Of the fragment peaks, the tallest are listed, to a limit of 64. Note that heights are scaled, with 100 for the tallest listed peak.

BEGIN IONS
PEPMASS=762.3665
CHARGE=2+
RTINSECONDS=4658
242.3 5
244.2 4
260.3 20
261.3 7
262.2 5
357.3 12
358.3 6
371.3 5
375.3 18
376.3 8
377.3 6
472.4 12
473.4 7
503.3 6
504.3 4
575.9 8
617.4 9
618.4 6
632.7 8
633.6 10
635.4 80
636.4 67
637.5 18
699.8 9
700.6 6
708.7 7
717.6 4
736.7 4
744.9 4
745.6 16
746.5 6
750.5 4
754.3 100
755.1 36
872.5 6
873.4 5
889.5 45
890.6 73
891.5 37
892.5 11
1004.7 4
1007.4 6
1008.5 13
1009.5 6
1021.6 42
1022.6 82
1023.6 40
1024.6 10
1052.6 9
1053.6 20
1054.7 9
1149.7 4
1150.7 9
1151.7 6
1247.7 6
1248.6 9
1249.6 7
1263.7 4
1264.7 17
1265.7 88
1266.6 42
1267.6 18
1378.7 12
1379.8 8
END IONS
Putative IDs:
1) C(cam)TLKPC(pam)DYPDIK - 0.70
2) something else - 0.30
Measured neutral mass: 1522.718 Da
Marked peaks:
754.3: precursor-NH3(2+)
635.4: y5
889.5: b7
1021.6: y8
260.3: y2
375.3: b3 or y3
1264.7: b10
357.3: b3-H2O or y3-H2O
472.4: y4
1052.6: b8
617.4: y5-H2O
872.5: b7-NH3
1247.7: b10-NH3
503.3: b4
242.3: y2-H2O
262.2: b2
750.5: y6
244.2: b2-H2O

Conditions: Sample species: Homo sapiens. Sample conditions: material: carotid atherosclerotic plaque tissue; clinical group: carotid atherosclerosis; method: SDS-PAGE in-gel tryptic digest, label-free LC-MS/MS; fraction: gel band 3. Digestion of the proteins employed trypsin. The fragments were produced by CID. Fragments were measured at unit resolution, so match them within 0.5 m/z.